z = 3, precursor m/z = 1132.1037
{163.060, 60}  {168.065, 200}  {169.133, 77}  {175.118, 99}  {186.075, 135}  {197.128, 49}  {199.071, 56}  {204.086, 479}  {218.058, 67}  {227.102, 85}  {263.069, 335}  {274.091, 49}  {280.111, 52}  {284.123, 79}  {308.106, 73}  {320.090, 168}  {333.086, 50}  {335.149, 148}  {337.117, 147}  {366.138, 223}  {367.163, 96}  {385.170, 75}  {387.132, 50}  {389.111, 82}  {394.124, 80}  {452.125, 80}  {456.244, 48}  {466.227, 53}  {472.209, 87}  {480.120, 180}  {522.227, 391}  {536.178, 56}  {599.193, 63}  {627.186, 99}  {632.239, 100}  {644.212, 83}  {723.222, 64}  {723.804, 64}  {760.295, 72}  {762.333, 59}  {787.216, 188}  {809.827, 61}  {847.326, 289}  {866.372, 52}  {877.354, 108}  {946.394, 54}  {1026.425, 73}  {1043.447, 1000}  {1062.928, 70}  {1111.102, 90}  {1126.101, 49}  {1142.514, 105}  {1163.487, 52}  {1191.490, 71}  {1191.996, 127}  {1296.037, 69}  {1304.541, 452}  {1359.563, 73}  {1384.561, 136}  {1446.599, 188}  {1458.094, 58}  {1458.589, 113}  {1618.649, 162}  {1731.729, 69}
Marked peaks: 175.12: y1 | 335.15: y2 | 472.21: y3 | 632.24: y4 | 760.30: y5 | 847.33: y6 | 946.39: y7 | 1043.45: y8 | 522.23: y8^2 | 1142.51: y9 | 1359.56: y11 | 1446.60: y12 | 723.80: y12^2 | 1618.65: y14 | 809.83: y14^2 | 1731.73: y15 | 866.37: y15^2 | 1062.93: y18^2 | 1191.49: y21^2 | 1304.54: y23^2 | 1384.56: y24^2 | 1458.09: y25^2 | 263.07: b2 | 320.09: b3 | 480.12: b4 | 627.19: b5 | 787.22: b6 | 308.11: y4-17^2 | 1026.43: y8-17 | 1296.04: y23-17^2 | 199.07: b2-64 | 723.22: b6-64 | 452.13: a4 | 599.19: a5 | 1126.10: precursor-18^3 | 169.13: internal-VP-28 | 197.13: internal-VP | 218.06: internal-GC(cam) | 227.10: internal-PE | 284.12: internal-PEG | 333.09: internal-DGC(cam) | 385.17: internal-PEGT | 387.13: internal-C(cam)PE | 394.12: internal-YDD | 1192.00: y21^2+i | 1458.59: y25^2+i
Top candidate: M(ox)DGC(cam)FC(cam)PEGTVYDDIGDSGC(cam)VPVSQC(cam)HC(cam)R
Match probability: 0.99
PTMs: oxidation on M1, carbamidomethylation on C4, carbamidomethylation on C6, carbamidomethylation on C20, carbamidomethylation on C26 and carbamidomethylation on C28
Bonds covered: 20 of 28
Measured neutral mass: 3393.289 Da

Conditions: Enzyme used for proteolysis: trypsin. Ions fragmented via HCD.